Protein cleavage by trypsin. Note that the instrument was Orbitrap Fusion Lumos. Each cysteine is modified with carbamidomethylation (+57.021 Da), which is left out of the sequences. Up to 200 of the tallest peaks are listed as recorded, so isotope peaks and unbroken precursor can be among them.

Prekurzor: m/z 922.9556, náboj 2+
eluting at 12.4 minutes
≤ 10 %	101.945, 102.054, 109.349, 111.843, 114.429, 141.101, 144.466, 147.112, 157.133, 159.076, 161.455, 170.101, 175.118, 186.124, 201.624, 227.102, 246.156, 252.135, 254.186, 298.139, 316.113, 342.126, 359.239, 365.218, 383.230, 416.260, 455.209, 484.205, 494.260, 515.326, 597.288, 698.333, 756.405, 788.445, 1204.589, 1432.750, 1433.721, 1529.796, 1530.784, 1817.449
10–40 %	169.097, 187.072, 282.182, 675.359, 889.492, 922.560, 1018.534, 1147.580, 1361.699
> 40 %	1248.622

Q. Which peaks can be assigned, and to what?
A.
  175.118 y1
  246.156 y2
  359.239 y3
  416.260 y4
  515.326 y5
  675.359 y6
  788.445 y7
  889.492 y8
  1018.534 y9
  1147.580 y10
  1248.622 y11
  1361.699 y12
  1432.750 y13
  1529.796 y14
  187.072 b2
  316.113 b3
  484.205 b5
  597.288 b6
  698.333 b7
  159.076 a2
  141.101 PA-CO internal
  169.097 PA internal
  227.102 EP internal
  282.182 PAI internal
  298.139 EPA internal
  383.230 PAIT internal
  102.054 Imm-E
  170.101 PA internal isotope

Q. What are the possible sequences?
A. GEEPAITEETLCVGLAR
Confidence: 0.99

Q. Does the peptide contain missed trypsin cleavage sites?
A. Zero.

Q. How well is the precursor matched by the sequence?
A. Theoretical m/z = 922.9566, thus error = -1.0 ppm.